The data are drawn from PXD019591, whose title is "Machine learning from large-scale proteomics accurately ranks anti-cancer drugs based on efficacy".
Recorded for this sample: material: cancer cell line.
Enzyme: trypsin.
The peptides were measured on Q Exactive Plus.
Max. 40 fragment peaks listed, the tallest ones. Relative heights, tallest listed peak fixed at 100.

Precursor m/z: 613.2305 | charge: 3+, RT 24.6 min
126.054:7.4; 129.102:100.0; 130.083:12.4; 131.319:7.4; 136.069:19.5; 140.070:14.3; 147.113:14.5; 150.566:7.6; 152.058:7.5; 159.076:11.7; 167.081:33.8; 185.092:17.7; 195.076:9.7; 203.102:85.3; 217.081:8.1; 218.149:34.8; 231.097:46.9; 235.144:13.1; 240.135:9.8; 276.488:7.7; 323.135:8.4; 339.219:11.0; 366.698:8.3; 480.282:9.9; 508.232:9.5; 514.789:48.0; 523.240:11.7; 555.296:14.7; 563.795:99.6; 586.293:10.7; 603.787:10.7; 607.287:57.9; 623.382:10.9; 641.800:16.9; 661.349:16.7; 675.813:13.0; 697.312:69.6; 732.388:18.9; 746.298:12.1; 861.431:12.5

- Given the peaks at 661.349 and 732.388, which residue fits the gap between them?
  The two peaks differ by 71.039; this matches alanine (A), residue mass 71.037.

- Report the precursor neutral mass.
  1836.670 Da, the result of (m/z minus 1.00728) times 3.

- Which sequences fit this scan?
  TEES(ph)PAS(ph)DEAGEKEAK
Confidence: firm

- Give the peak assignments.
  129.10 y1-H2O
147.11 y1
203.10 a2
218.15 y2
231.10 b2
366.70 y7 2+
523.24 y10-H3PO4 2+
607.29 y12-H3PO4 2+
661.35 y6
732.39 y7
861.43 y8

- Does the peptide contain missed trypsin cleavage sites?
  Missed cleavage count: 1; located after K13.

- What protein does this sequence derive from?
  Non-histone chromosomal protein HMG-14 (HMGN1, P05114), residues 83 to 98.

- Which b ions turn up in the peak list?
  b2.